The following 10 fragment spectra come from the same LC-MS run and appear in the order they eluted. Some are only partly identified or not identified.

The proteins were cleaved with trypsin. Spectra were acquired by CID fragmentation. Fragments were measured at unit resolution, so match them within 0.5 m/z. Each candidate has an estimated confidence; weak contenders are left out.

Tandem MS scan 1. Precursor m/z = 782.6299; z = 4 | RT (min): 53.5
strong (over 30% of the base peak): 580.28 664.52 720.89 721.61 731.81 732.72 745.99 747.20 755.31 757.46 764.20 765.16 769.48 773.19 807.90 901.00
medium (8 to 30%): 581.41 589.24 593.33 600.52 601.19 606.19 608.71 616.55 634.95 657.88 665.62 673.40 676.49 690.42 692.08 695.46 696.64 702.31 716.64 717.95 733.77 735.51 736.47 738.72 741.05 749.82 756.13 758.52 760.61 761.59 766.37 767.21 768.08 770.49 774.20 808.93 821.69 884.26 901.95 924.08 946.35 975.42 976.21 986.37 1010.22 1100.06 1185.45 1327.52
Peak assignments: y11 2+ (720.89) | y12 2+ +S (764.20) | y13 2+ +S (807.90) | y16 2+ +GIW (986.37) | y16 3+ (657.88) | y23 3+ (946.35) | b12 2+ (757.46) | b11 2+ or y10 2+ (664.52) | y14 2+ or b15 2+ (901.00) | y10 or b11 (1327.52)
Candidate peptides:
1. YKENYMSQLGIWSSIPDRPEHFHHR [fairly confident]
Formula: C141H203N41O39S
Theoretical neutral mass: 3126.4883 Da
Order not shown by the fragments: Y1-K2, E3-L9, G10-W12, I15-R25

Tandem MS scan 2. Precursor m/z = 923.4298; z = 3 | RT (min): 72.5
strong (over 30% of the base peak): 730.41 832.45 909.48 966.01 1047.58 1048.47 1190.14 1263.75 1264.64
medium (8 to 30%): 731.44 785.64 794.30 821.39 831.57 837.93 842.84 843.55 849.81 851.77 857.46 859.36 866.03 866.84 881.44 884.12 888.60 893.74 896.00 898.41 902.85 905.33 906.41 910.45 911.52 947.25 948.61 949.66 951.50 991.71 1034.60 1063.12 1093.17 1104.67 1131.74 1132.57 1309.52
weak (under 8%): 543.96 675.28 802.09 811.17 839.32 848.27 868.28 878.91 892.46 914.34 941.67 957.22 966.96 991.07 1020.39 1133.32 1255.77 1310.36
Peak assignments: y7 (888.60) | y12 2+ (730.41) | y13 2+ +Q (794.30) | y14 2+ +E (859.36) | y15 2+ +T (909.48) | y16 2+ +I (966.01) | y17 2+ +Y (1047.58) | y19 2+ +GL (1132.57) | y20 2+ +D (1190.14) | y21 2+ +F (1263.75) | y21 3+ (842.84) | b6 (675.28) | b8 +YI (951.50) | b11 +TEQ (1309.52) | b9-H2O (1034.60) | b11 13C (1310.36)
Candidate peptides:
1. LEFDGLYITEQPEDDDVKGQWDR [fairly confident]
Formula: C122H178N30O44
Theoretical neutral mass: 2767.2613 Da
Order not shown by the fragments: L1-E2, G5-L6, P12-D16, V17-R23

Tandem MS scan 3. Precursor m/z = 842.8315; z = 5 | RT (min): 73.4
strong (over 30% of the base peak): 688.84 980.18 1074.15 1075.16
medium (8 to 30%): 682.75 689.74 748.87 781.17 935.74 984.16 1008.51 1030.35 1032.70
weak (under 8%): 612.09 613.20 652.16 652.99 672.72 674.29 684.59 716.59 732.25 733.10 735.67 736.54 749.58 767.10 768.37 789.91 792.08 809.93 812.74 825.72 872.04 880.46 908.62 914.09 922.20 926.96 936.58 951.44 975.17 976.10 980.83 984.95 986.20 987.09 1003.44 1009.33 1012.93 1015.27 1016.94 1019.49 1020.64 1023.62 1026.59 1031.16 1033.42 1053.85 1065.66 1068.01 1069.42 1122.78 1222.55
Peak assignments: y18 2+ (935.74) | y19 2+ +P (984.16) | y20 2+ +P (1032.70) | y20 3+ (688.84) | b18 2+ (1008.51) | b20 3+ +MP (748.87) | b21 3+ +P (781.17) | b19 2+ or b30 3+ (1074.15)
Candidate peptides:
1. YMIDMFVHGDLKPGQSPVMPPPSLTPSKPALSTTALEEK [tentative]

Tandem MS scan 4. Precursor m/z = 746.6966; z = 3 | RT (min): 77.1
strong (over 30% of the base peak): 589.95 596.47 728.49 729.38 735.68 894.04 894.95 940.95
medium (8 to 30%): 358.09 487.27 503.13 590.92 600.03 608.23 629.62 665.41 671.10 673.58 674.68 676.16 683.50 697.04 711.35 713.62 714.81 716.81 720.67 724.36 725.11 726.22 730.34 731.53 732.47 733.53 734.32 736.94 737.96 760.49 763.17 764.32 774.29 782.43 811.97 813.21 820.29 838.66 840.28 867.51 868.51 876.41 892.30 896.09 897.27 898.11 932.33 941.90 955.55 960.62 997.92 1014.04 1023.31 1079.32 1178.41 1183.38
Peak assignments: y3 +NPK (358.09) | y4 +E (487.27) | y7 +EYL (892.30) | y8 +M (1023.31) | b11 2+ (608.23) | b15 2+ (876.41) | b16 2+ +E (940.95) | b17 2+ +N (997.92) | b13-H2O 2+ or a7 (729.38)
Candidate peptides:
1. NKGITWGEDTLMEYLENPK [fairly confident]
Formula: C99H152N24O33S
Theoretical neutral mass: 2237.0674 Da
Order not shown by the fragments: N1-L11, E13-L15, P18-K19

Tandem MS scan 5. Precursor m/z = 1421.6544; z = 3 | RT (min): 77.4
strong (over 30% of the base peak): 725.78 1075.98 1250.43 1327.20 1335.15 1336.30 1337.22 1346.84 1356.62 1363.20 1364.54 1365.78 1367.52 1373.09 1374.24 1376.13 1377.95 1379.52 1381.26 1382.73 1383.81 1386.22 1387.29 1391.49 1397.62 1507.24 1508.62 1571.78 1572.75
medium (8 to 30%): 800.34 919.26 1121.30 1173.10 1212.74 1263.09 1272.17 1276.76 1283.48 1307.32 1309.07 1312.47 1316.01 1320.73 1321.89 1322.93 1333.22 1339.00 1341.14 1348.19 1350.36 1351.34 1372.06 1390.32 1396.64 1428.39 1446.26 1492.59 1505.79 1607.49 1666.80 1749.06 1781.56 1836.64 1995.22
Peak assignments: y9 (1121.30) | y10 +E (1250.43) | y11 +E (1379.52) | y12 +L (1492.59) | b15 (1836.64) | b15 2+ (919.26) | b18 2+ +AEI (1075.98) | b21 2+ +TEY (1272.17) | b23 2+ +EV (1386.22) | b25 2+ +LE (1507.24) | b26 2+ +E (1571.78) | b34 3+ (1373.09) | b21-H2O 2+ (1263.09)
Candidate peptides:
1. VSVSVYREEERDEEEAEITEYEVLEEPEEYVVEEK [fairly confident]
Formula: C184H280N42O74
Theoretical neutral mass: 4261.9438 Da
Order not shown by the fragments: V1-E15, A16-I18, T19-Y21, E22-V23, P27-E34

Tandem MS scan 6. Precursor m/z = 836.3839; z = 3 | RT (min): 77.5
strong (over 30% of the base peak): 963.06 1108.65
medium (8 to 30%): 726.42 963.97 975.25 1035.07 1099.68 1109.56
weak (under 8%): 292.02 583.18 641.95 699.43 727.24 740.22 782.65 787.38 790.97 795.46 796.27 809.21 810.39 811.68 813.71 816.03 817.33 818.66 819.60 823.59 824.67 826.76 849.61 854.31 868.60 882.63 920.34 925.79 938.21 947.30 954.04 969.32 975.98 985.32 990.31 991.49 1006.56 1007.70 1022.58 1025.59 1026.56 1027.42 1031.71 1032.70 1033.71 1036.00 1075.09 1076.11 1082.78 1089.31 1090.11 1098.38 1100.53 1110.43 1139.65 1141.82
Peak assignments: y11 2+ (641.95) | y16 2+ (963.06) | y17 2+ +S (1006.56) | y18 2+ +G (1035.07) | y19 2+ +F (1108.65) | b5 (583.18) | b7 +PE (809.21) | y19-H2O 2+ (1099.68)
Candidate peptides:
1. YQFGSPEWDDYSDTVKDLVSR [fairly confident]
Formula: C112H159N27O39
Theoretical neutral mass: 2506.1288 Da
Order not shown by the fragments: Y1-Q2, P6-E7, W8-D10, Y11-R21

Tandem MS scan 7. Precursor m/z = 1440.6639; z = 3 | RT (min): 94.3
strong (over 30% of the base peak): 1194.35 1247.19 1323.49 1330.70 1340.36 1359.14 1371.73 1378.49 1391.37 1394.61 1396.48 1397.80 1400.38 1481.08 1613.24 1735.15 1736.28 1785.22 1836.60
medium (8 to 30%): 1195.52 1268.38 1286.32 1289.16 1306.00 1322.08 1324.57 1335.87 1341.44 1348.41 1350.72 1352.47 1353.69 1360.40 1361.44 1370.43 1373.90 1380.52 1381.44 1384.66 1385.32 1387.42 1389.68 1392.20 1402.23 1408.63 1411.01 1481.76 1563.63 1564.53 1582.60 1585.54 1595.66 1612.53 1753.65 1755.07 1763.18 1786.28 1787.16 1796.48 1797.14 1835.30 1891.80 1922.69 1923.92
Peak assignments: y11 (1194.35) | y12 +E (1323.49) | y25 2+ (1481.08) | y27 2+ +TT (1582.60) | y31 2+ (1796.48) | b21 2+ (1322.08) | b22 2+ +L (1378.49) | b25 2+ +LKE (1563.63) | y11 13C (1195.52) | y12 13C (1324.57)
Candidate peptides:
1. DYWTYHGSFTTPPC[Carbamidomethyl]EEC[Carbamidomethyl]IVWLLLKEPMTVSSDQMAK [fairly confident]
Formula: C194H287N45O59S4
Theoretical neutral mass: 4318.9724 Da
Order not shown by the fragments: D1-Y5, H6-F9, P12-L21, L23-K24, P26-K36

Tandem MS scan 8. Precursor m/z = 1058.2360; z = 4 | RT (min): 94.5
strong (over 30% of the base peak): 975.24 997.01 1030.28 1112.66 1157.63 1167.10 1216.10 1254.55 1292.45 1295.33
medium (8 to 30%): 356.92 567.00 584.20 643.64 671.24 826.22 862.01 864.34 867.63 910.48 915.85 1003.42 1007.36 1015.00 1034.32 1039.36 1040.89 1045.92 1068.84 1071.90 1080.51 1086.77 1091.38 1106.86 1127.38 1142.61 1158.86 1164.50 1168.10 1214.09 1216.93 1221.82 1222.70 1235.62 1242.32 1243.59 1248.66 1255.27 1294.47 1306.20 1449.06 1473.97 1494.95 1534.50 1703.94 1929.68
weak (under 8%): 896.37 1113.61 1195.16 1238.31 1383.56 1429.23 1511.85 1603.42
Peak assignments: y14 (1703.94) | y19 2+ (1127.38) | y21 2+ +MT (1243.59) | y22 2+ +P (1292.45) | y22 3+ (862.01) | y25 2+ +M[Oxidation]EE (1494.95) | y25 3+ (997.01) | y28 3+ +EAF (1112.66) | y29 3+ +Y (1167.10) | y31 3+ +DF (1254.55) | b24 2+ (1429.23) | b8-NH3 (1007.36) | b19-H2O 2+ (1142.61) | b21-H2O 2+ (1255.27) | b17 2+ or y26 3+ (1045.92)
Candidate peptides:
1. LNEIDFYEAFM[Oxidation]EEPMTIPDKPNSEEEIVSFVEEHR [leaning]
2. LNEIDFYEAFMEEPM[Oxidation]TIPDKPNSEEEIVSFVEEHR [doubtful]

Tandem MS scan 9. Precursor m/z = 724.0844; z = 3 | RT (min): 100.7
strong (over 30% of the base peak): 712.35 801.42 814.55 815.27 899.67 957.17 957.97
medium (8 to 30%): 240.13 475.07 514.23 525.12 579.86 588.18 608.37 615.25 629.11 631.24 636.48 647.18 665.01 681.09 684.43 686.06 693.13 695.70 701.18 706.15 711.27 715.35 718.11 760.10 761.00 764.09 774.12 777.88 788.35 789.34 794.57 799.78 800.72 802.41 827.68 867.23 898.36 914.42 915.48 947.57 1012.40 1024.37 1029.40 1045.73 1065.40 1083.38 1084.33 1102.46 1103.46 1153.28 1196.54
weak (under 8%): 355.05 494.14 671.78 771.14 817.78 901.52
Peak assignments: y7 (788.35) | y8 +L (901.52) | y10 2+ +AW (579.86) | y11 2+ +L (636.48) | y12 2+ +V (686.06) | y14 2+ +WA (814.55) | y16 2+ +GL (899.67) | y17 2+ +D (957.17) | y6-NH3 (684.43) | b2-H2O (240.13) | b3-H2O (355.05) | b6-H2O (711.27) | b6-NH3 or y13-H2O 2+ (712.35) | prec-H2O 3+ (718.11) | y7 13C (789.34)
Candidate peptides:
1. EKDGLWAVLAWLSILATRK [confident]
Formula: C102H164N26O26
Theoretical neutral mass: 2169.2310 Da
Order not shown by the fragments: E1-K2, G4-L5, W6-A7, A10-W11, S13-K19

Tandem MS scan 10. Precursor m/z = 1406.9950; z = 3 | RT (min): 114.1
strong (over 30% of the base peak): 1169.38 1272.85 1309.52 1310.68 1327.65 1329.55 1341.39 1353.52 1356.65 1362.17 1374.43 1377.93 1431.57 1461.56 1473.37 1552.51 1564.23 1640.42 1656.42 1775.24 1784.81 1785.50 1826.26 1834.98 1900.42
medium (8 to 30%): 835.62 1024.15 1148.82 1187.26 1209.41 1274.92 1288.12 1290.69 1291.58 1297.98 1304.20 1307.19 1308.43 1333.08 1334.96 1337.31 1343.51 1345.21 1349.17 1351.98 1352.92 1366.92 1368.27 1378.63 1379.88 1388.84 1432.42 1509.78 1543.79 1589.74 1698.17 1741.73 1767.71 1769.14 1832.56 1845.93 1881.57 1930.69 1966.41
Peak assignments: y9 (1169.38) | y11 +DF (1431.57) | b15 (1656.42) | b16 +E (1785.50) | b21 2+ (1187.26) | b32 2+ (1784.81) | b12-H2O (1341.39) | b16-H2O (1767.71) | y11 13C (1432.42)
Candidate peptides:
1. M[Oxidation]LGQTPTKEELDAIIEEVDEDGSGTIDFEEFLVM[Oxidation]MVR [doubtful]
2. M[Oxidation]LGQTPTKEELDAIIEEVDEDGSGTIDFEEFLVMM[Oxidation]VR [doubtful]